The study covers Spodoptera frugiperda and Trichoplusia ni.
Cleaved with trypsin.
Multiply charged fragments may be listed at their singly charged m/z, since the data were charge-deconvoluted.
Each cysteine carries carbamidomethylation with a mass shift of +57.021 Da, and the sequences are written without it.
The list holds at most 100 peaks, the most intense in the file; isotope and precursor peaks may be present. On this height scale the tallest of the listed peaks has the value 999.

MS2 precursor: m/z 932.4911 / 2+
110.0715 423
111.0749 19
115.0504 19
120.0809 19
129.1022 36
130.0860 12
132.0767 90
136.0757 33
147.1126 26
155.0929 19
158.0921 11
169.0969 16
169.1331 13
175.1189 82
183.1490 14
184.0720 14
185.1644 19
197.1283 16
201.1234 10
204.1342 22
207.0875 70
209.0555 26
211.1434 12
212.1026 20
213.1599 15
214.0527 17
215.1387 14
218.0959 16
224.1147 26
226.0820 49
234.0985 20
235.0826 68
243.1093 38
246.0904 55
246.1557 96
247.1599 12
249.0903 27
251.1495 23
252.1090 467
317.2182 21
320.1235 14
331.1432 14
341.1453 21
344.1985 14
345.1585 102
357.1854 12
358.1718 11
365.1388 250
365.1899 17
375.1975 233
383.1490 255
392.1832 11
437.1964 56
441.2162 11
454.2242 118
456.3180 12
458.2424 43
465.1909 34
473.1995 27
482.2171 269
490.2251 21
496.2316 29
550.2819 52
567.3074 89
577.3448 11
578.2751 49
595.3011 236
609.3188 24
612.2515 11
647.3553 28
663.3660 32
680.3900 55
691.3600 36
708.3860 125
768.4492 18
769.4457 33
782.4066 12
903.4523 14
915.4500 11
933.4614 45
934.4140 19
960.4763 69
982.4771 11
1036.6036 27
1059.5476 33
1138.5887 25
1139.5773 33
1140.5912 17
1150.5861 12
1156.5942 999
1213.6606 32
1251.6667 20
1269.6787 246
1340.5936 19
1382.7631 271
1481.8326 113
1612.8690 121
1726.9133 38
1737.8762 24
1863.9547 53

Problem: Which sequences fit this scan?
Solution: HNMVLLPVGSNLVDEAR, probability 0.99

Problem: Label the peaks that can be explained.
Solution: imm. H at 110.0715 | imm. H isotope at 111.0749 | y1-NH3 at 158.0921 | internal-PV-CO at 169.1331 | y1 at 175.1189 | internal-LP-CO at 183.1490 | internal-VL-CO at 185.1644 | internal-PV at 197.1283 | internal-LP at 211.1434 | internal-VL at 213.1599 | internal-NM-CO at 218.0959 | a2 at 224.1147 | b2-H2O at 234.0985 | b2-NH3 at 235.0826 | internal-NM at 246.0904 | y2 at 246.1557 | y2 isotope at 247.1599 | b2 at 252.1090 | internal-MVL at 344.1985 | internal-NMV at 345.1585 | y3-H2O at 357.1854 | y3-NH3 at 358.1718 | b3-H2O at 365.1388 | y3 at 375.1975 | b3 at 383.1490 | a4 at 454.2242 | internal-NMVL at 458.2424 | b4-NH3 at 465.1909 | y4-NH3 at 473.1995 | b4 at 482.2171 | y4 at 490.2251 | a5 at 567.3074 | b5-NH3 at 578.2751 | b5 at 595.3011 | a6 at 680.3900 | b6-NH3 at 691.3600 | b6 at 708.3860 | y8 at 903.4523 | y9 at 960.4763 | y10 at 1059.5476 | y11-H2O at 1138.5887 | y11-NH3 at 1139.5773 | y11 at 1156.5942 | y12-H2O at 1251.6667 | y12 at 1269.6787 | y13 at 1382.7631 | y14 at 1481.8326 | y15 at 1612.8690 | y16 at 1726.9133

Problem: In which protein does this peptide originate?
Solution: Xaa-Pro aminopeptidase ApepP (LOC118280984, A0A9R0EZF7, Spodoptera frugiperda), residues 206 to 222.

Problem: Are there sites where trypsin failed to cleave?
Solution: The peptide contains none.

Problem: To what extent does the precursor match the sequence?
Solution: Calc. m/z 932.4909, error +0.2 ppm.